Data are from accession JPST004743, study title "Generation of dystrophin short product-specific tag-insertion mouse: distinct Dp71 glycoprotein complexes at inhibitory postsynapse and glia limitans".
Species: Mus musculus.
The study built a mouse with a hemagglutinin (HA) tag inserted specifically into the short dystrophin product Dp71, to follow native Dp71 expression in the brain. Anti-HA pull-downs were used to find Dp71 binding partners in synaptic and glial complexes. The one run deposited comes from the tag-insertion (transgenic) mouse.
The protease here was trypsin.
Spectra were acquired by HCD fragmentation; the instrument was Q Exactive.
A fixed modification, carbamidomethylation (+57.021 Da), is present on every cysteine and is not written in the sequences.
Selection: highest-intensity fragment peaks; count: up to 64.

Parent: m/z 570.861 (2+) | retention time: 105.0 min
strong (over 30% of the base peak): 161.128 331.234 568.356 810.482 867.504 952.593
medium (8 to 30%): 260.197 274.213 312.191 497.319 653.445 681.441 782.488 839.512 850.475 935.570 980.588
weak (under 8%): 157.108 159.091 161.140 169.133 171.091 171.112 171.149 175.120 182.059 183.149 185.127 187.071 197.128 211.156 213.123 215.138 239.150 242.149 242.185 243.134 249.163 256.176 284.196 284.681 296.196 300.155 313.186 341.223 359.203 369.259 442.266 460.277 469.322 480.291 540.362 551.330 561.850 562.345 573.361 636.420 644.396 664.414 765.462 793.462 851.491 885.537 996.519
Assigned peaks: -
Candidates: unknown
Measured neutral mass: 1139.707 Da